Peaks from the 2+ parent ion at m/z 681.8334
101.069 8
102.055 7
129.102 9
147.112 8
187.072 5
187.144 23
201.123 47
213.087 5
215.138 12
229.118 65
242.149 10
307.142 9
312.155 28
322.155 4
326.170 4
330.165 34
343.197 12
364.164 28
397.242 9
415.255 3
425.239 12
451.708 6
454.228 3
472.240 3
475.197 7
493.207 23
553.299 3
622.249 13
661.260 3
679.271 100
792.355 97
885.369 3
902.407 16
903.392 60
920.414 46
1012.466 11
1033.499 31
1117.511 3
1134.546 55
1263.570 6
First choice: VETLQLGEEGC(cam)K
ID confidence: 99%
Molecular formula: C56H95N15O22S | Calculated mass: 1361.6497 Da | Precursor mass error: +1.9 ppm | Share of listed intensity explained: 94% | Cleavages seen: 10 of 11 | Source protein: alcohol dehydrogenase (NADP(+)) (SMACR_03462, A0A8S8ZXN4) | Species: Sordaria macrospora
Identified fragments:
mz,ion
101.069,Imm-Q
102.055,Imm-E
129.102,y1-H2O
147.112,y1
187.072,int(GE)
187.144,int(TL-CO)
201.123,a2
215.138,int(TL)
229.118,b2
242.149,int(LQ)
307.142,y2
312.155,b3-H2O
330.165,b3
343.197,int(TLQ)
364.164,y3
425.239,b4-H2O
451.708,y8-H2O^2
472.240,int(ETLQ)
475.197,y4-H2O
493.207,y4
553.299,b5-H2O
622.249,y5
661.260,y6-H2O
679.271,y6
792.355,y7
902.407,y8-H2O
903.392,y8-NH3
920.414,y8
1033.499,y9
1117.511,y10-NH3
1134.546,y10

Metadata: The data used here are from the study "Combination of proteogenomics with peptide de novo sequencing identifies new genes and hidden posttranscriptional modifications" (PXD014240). In terms of species, the sample is from Sordaria macrospora. Sample conditions: strain: R19027 (wild type); genotype: wild type; genome: PRJNA391581; material: mycelium; time: 7 days; medium: BMM liquid medium; method: trypsin digestion, pH 8. Proteins were digested with trypsin.